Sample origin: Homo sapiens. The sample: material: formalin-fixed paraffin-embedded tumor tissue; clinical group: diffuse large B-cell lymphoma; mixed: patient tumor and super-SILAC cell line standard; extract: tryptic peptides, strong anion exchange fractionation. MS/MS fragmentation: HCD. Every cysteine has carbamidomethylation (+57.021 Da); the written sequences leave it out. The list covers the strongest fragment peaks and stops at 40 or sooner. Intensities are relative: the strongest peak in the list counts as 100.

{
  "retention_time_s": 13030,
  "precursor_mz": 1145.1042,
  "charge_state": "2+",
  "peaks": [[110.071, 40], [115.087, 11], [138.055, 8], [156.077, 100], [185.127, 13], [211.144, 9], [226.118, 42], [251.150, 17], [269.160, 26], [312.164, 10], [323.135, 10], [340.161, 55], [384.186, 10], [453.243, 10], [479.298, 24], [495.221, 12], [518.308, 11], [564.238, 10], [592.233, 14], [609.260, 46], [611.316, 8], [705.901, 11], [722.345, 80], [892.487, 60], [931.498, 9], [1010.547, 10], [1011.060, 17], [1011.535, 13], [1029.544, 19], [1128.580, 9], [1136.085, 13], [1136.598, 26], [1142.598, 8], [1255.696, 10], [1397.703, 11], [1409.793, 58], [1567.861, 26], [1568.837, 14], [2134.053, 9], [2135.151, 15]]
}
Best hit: [-17.0265]-QASPQNLGTPGLLHPQTSPLLH
Est. probability: 0.99
Next best: n/a
Chemical formula: C102H161N29O31
Calculated monoisotopic mass: 2288.1913 Da
Mass error: +1.1 ppm
Species: Homo sapiens
Order taken from the database: Q1-S3, P4-Q5, G8-T9, P10-L13, P15-S18, P19-L20
Assigned peaks: {"y1": 156.077, "y2": 269.160, "y4": 479.298, "y8": 892.487, "y9": 1029.544, "y13": 1409.793, "y15": 1567.861, "y19 2+": 1010.547, "b5": 495.221, "b6": 609.260, "b7": 722.345, "b14": 1397.703, "y2-H2O": 251.150, "y9-H2O": 1011.535, "b6-NH3": 592.233, "p-H2O 2+": 1136.085, "p-NH3 2+": 1136.598, "internal PL": 211.144, "internal PQ": 226.118, "internal PQN": 340.161, "internal ASPQ": 384.186, "internal PQNL": 453.243, "internal PGLLH": 518.308, "internal PQNLGT": 611.316, "immonium H": 110.071}